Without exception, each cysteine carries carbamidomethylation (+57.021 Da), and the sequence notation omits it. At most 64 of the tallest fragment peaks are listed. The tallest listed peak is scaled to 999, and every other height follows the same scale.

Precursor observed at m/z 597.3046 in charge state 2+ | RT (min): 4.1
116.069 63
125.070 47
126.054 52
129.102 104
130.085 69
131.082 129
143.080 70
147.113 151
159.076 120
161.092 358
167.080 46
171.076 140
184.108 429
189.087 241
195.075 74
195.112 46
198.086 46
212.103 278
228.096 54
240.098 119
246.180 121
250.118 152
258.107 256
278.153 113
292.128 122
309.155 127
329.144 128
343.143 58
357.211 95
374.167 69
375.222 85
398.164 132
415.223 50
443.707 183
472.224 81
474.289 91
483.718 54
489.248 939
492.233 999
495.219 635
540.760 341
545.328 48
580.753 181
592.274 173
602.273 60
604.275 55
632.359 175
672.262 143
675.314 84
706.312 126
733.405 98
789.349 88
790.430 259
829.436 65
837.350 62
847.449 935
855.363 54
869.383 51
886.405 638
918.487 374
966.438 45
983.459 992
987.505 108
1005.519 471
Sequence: ASSTGGTSAVEVK (prob. 0.99)
Chemical formula: C48H84N14O21; Mass error: +0.9 ppm; Cleavages seen: 10 of 12; Measured neutral mass: 1192.595 Da
Peak assignments: {"847.449": "y9", "790.430": "y8", "632.359": "y6", "147.113": "y1", "131.082": "a2", "329.144": "b4-H2O", "246.180": "y2", "159.076": "b2", "129.102": "y1-H2O", "733.405": "y7", "357.211": "y3-H2O", "474.289": "y4", "375.222": "y3", "130.085": "y1-NH3", "829.436": "y9-H2O", "228.096": "b3-H2O", "415.223": "y9-H2O(2+)", "545.328": "y5"}

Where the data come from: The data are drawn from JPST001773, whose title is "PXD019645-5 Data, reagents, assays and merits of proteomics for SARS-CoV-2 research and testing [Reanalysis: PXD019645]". The proteins had been digested by trypsin. The peptides were measured on Orbitrap Fusion Lumos.